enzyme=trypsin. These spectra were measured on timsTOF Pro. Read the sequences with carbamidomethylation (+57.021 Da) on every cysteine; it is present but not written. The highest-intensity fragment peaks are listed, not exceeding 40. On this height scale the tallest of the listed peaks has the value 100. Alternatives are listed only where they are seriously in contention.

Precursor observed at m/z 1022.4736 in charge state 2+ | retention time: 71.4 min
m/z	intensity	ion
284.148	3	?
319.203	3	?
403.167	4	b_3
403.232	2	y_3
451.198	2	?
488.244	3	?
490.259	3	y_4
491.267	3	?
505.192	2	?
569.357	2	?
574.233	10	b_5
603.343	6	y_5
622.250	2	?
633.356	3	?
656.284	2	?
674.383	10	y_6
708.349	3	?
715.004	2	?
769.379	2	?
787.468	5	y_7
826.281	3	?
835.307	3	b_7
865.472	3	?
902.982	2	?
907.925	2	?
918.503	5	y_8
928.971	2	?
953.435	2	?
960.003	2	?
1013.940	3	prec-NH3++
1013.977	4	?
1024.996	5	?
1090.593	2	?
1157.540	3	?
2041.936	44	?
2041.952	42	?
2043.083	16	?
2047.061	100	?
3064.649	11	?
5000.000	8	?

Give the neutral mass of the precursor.
Computed: 2042.933 Da. Method: (m/z − 1.00728) × 2.

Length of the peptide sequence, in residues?
Residue count: 17.

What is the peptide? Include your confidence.
CLENGCTYQMLAISDLR
Match confidence: very high, 99%

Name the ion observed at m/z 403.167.
m/z 403.167 is assigned as b_3, that is, the first 3 residues (CLE), charge 1+.

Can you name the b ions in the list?
b3, b5 and b7.

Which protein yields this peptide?
C2H2-type domain-containing protein (XAT740_LOCUS52209, A0A816DHQ1, Adineta ricciae), residues 147 to 163; it is shared, with other genes numbering 7.